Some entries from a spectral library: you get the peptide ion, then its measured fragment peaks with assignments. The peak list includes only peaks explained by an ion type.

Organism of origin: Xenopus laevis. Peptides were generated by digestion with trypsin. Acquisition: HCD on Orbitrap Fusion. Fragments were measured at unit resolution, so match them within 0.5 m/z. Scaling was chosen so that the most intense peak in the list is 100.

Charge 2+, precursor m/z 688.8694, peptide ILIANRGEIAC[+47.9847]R
175.12	100	y1
199.19	60	a2
227.11	63	b2
326.12	61	y2
340.24	7	b3
397.08	59	y3
398.07	8	y3 isotope
483.81	5	y8²⁺
510.31	23	y4 or y9-H2O²⁺
519.36	10	y9²⁺
575.80	10	y10²⁺
681.46	9	b6
738.39	4	b7
839.52	9	a8
852.45	8	y7
867.47	47	b8
868.53	25	b8 isotope
952.57	6	a9
963.57	6	b9-NH3
966.31	28	y8
967.36	14	y8 isotope
980.59	30	b9
981.52	20	b9 isotope
1037.44	46	y9
1038.38	35	y9 isotope
1051.55	22	b10
1133.51	4	y10-NH3
1150.53	49	y10
1151.54	28	y10 isotope
1263.68	6	y11
1264.73	5	y11 isotope
Estimated confidence: 90%